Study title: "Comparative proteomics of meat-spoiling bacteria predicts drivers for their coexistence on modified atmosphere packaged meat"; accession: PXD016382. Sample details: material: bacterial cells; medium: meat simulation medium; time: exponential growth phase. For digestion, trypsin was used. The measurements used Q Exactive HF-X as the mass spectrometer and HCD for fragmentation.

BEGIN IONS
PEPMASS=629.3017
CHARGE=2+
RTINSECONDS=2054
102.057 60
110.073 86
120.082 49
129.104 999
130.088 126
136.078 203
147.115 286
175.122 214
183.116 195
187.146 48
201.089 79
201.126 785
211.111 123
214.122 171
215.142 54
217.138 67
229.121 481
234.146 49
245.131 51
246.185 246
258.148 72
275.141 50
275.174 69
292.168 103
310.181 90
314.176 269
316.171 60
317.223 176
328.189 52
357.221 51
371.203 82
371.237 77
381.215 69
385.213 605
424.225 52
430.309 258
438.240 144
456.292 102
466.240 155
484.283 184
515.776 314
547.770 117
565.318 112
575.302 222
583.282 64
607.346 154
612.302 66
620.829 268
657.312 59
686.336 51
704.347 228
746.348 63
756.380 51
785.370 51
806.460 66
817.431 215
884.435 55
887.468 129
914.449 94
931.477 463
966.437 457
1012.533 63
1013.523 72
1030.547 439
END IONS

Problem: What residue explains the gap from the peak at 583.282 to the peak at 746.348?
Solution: The spacing of 163.066 matches tyrosine (Y), whose residue mass is 163.063.

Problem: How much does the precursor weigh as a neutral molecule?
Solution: With 1.00728 as the proton mass, (m/z − 1.00728) × 2 = 1256.589 Da.

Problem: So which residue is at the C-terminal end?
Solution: K, that is, lysine.

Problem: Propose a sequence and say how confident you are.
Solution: {"YKGYYSDFSK": "secure, 99%"}

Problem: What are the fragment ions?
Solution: 120.082 = immonium F; 129.104 = y(1)-H2O; 130.088 = y(1)-NH3; 136.078 = immonium Y; 147.115 = y(1); 234.146 = y(2); 275.141 = b(2)-NH3; 292.168 = b(2); 381.215 = y(3); 547.770 = y(9)++; 583.282 = y(5); 657.312 = b(5)-H2O; 746.348 = y(6); 966.437 = y(8)
Probably mixed in: EVVNLEHYQK/2 at m/z 629.83, with 229.121 = b(2); 275.174 = y(2); 328.189 = b(3); 438.240 = y(3); 575.302 = y(4); 704.347 = y(5); 817.431 = y(6); 931.477 = y(7); 1030.547 = y(8)